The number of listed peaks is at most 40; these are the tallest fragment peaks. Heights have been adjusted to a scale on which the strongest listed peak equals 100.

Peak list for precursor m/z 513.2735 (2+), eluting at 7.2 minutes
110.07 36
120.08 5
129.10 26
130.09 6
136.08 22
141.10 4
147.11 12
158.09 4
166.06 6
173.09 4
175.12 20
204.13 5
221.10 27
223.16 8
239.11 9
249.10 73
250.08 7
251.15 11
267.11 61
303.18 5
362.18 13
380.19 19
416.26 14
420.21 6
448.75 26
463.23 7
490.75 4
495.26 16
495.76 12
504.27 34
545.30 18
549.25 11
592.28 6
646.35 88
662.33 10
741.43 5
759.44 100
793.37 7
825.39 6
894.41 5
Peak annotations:
m/z 175.12: y1
m/z 303.18: y2
m/z 416.26: y3
m/z 545.30: y4
m/z 646.35: y5
m/z 759.44: y6
m/z 448.75: y7++
m/z 267.11: b2
m/z 380.19: b3
m/z 362.18: b6++
m/z 158.09: y1-NH3
m/z 741.43: y6-H2O
m/z 249.10: b2-H2O
m/z 463.23: b4-H2O
m/z 592.28: b5-H2O
m/z 239.11: a2
m/z 504.27: precursor-H2O++
m/z 223.16: int(HL-CO)
m/z 251.15: int(HL)
m/z 110.07: imm(H)
Peptide: EHLTELQR
Chance of being right: 99%
Modifications: none; Chemical formula: C43H72N14O15; Calculated mass: 1024.5302 Da; Mass error: +2.2 ppm; Intensity explained: 74%; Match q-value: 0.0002; Precursor neutral mass: 1024.532 Da; Residues the ladder does not order: none

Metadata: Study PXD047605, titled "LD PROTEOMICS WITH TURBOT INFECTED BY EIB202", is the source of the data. Sample origin: Scophthalmus maximus. Experimental condition: material: liver lipid droplets; time: 48 hours post-injection; treatment: PBS injection (control). Digest: trypsin. Setup: Q Exactive HF, HCD.